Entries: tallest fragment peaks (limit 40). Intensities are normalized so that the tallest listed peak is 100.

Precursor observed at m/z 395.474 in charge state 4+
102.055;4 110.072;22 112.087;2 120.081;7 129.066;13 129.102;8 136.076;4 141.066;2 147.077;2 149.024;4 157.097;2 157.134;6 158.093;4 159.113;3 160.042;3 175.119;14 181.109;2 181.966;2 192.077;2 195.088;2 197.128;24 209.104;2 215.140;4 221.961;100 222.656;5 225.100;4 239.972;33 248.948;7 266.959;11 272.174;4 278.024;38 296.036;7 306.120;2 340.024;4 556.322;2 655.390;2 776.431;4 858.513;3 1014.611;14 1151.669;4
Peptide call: EINAHGVSVVEIRR [high, 90%]
Modifications: none
Chemical formula: C67H115N23O21
Precursor neutral mass: 1577.867 Da
Residues whose order the peaks leave open: E1-A4, G6-V7, S8-E11, I12-R13
Peak labels:
102.055;4 [a1] 110.072;22 [imm H] 112.087;2 [imm R-NH3] 120.081;7 [n/a] 129.066;13 [n/a] 129.102;8 [n/a] 136.076;4 [n/a] 141.066;2 [n/a] 147.077;2 [n/a] 149.024;4 [n/a] 157.097;2 [n/a] 157.134;6 [n/a] 158.093;4 [y1-NH3] 159.113;3 [n/a] 160.042;3 [n/a] 175.119;14 [y1] 181.109;2 [n/a] 181.966;2 [n/a] 192.077;2 [n/a] 195.088;2 [n/a] 197.128;24 [n/a] 209.104;2 [n/a] 215.140;4 [a2] 221.961;100 [n/a] 222.656;5 [y3++] 225.100;4 [n/a] 239.972;33 [n/a] 248.948;7 [n/a] 266.959;11 [n/a] 272.174;4 [n/a] 278.024;38 [n/a] 296.036;7 [n/a] 306.120;2 [n/a] 340.024;4 [n/a] 556.322;2 [y4-NH3] 655.390;2 [y5-NH3] 776.431;4 [n/a] 858.513;3 [y7] 1014.611;14 [y9] 1151.669;4 [y10]

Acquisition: Protease: trypsin. MS instrument: Orbitrap Fusion. Fragments with a clear isotope pattern were recalculated as singly charged ions.